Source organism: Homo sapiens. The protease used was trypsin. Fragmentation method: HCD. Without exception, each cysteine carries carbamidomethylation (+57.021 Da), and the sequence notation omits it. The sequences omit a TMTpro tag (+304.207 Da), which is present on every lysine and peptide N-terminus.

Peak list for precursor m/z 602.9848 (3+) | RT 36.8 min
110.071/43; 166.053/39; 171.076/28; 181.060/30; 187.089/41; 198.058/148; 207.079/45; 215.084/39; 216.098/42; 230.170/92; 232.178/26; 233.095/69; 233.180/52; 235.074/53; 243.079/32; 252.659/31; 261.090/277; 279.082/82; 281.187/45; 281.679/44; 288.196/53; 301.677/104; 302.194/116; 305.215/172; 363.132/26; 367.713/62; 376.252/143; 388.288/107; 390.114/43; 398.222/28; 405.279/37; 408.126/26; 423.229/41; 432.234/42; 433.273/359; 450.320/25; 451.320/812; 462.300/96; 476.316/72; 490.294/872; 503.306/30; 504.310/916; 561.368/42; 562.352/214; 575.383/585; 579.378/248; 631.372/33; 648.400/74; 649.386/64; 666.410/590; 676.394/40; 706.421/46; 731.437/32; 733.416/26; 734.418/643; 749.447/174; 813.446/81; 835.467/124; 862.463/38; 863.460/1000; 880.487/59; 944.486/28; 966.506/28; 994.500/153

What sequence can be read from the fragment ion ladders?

Converting the precursor at m/z 602.9848 (3+) to neutral mass gives 1805.933 Da.

y series, reading in from the C-terminus, initial value water plus a proton (19.018):
y1 451.320: +432.302 = K(+304.21)
y2 579.378: +128.058 = Q
y3 666.410: +87.032 = S
y4 813.446: +147.036 = M(+15.99)
y5 944.486: +131.040 = M
Last y -> MH+ (whole peptide): 862.45 = a gap (residues unknown)

Reading the b ions from the N-terminus, with a proton (1.007) as the start:
b1 433.273: +432.266 = Q with the terminal +304.21
b2 504.310: +71.037 = A
b4 734.418: +230.108 = a gap, perhaps E + T, or M + V
b5 863.460: +129.042 = E
b6 994.500: +131.040 = M

Together the steps give QA(230.108 Da)EMM[Oxidation]SQK, with each open stretch written as its mass.

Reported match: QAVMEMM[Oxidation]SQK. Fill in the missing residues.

The gap of 230.108 is VM, calculated 230.109.
Its calculated mass is 1805.933 Da, and the precursor gives 1805.933.

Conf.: 99%
Assigned peaks:
* 451.320 = y1
* 579.378 = y2
* 666.410 = y3
* 813.446 = y4
* 944.486 = y5
* 433.273 = b1
* 504.310 = b2
* 734.418 = b4
* 863.460 = b5
* 994.500 = b6
* 561.368 = y2-H2O
* 562.352 = y2-NH3
* 281.679 = y2-NH3^2+
* 648.400 = y3-H2O
* 649.386 = y3-NH3
* 749.447 = y4-CH4SO
* 398.222 = y4-H2O^2+
* 880.487 = y5-CH4SO
* 405.279 = a1
* 476.316 = a2
* 575.383 = a3
* 706.421 = a4
* 835.467 = a5
* 966.506 = a6
* 207.079 = internal M[Oxidation]S-CO
* 216.098 = internal SQ
* 233.095 = internal ME-CO
* 235.074 = internal M[Oxidation]S
* 243.079 = internal ME-H2O
* 261.090 = internal ME
* 279.082 = internal MM[Oxidation]
* 363.132 = internal M[Oxidation]SQ
* 390.114 = internal EMM[Oxidation]-H2O
* 408.126 = internal EMM[Oxidation]
* 305.215 = whole tag